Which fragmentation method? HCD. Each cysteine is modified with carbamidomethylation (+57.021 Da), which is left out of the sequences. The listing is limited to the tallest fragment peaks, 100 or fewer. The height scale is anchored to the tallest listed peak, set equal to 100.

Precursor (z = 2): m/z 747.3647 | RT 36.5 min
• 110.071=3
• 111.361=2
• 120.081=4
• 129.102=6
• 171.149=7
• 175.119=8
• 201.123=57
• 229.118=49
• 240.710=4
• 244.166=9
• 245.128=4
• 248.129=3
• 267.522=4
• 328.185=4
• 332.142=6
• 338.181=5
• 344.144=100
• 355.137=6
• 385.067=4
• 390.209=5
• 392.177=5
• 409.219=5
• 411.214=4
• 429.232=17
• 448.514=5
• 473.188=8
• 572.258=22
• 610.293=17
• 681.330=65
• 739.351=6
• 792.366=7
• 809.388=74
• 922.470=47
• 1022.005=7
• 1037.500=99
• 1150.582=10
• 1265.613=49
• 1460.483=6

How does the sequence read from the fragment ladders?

Taking the precursor at m/z 747.3647 with its charge of 2+, we get a neutral mass of 1492.715 Da.

Series: y; read from: C-terminus; start: water plus a proton (19.018):
y1 175.119: +156.101 = R
y2 338.181: +163.062 = Y
y3 409.219: +71.038 = A
y5 610.293: +201.074 = a gap that fits N + S (order open)
y6 681.330: +71.037 = A
y7 809.388: +128.058 = Q
y8 922.470: +113.082 = L/I
y9 1037.500: +115.030 = D
y10 1150.582: +113.082 = L/I
y11 1265.613: +115.031 = D
Remaining mass between the last y ion and MH+: 228.11 = a gap that fits D + L/I, or E + V, or M + P (order open)

Beginning at a proton (1.007), read the b ions from the N-terminus:
b2 229.118: +228.111 = a gap that fits D + L/I, or E + V, or M + P (order open)
b3 344.144: +115.026 = D
b5 572.258: +228.114 = a gap that fits D + L/I, or E + V (order open)

From these steps alone: {228.111}DLDLQA{201.074}AYR. Read L as L or I.

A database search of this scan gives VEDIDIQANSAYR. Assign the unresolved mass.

VE weighs 228.111, for the gap of 228.111.
NS weighs 201.075, for the gap of 201.074.
Whole peptide: calculated 1492.716 Da, measured 1492.715.

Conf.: 99%
Assigned peaks: 175.119 y1, 201.123 a2, 229.118 b2, 338.181 y2, 344.144 b3, 409.219 y3, 473.188 int. EDID, 572.258 b5, 610.293 y5, 681.330 y6, 792.366 y7-NH3, 809.388 y7, 922.470 y8, 1037.500 y9, 1150.582 y10, 1265.613 y11